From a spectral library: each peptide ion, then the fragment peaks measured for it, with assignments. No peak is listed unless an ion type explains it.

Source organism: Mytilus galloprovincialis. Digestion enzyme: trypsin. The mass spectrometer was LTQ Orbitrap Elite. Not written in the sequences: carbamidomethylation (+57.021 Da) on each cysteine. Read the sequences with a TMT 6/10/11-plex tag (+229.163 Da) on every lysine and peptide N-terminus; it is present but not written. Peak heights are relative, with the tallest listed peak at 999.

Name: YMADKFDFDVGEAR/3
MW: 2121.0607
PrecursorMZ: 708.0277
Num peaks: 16
120.081 208 imm(F)
158.093 122 y1-NH3
175.119 398 y1
229.129 109 y2-NH3
230.170 999 intact tag
246.156 488 y2
365.238 190 a1
393.234 172 b1
415.192 99 y4-NH3
524.274 164 b2
531.288 999 y5
665.352 92 b7(2+)
710.338 416 b4
793.383 677 y7
908.411 202 y8
1055.473 142 y9
Confidence: 99%

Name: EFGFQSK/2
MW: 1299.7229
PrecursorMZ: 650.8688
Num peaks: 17
120.081 60 imm(F)
230.170 999 intact tag
331.218 181 a1
359.213 352 b1
376.276 230 y1
463.308 124 y2
478.286 51 a2
506.281 48 b2
563.304 209 b3
591.368 108 y3
682.378 89 a4
710.371 123 b4
738.437 127 y4
795.454 187 y5
810.432 40 a5
838.430 181 b5
942.522 97 y6
Confidence: 99%

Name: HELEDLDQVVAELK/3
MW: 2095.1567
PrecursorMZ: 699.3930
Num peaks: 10
230.171 189 intact tag
376.274 235 y1
489.360 390 y2
609.357 154 b3
618.404 295 y3
689.441 904 y4
788.507 413 y5
853.426 999 b5
966.510 427 b6
1081.542 746 b7
Confidence: 99%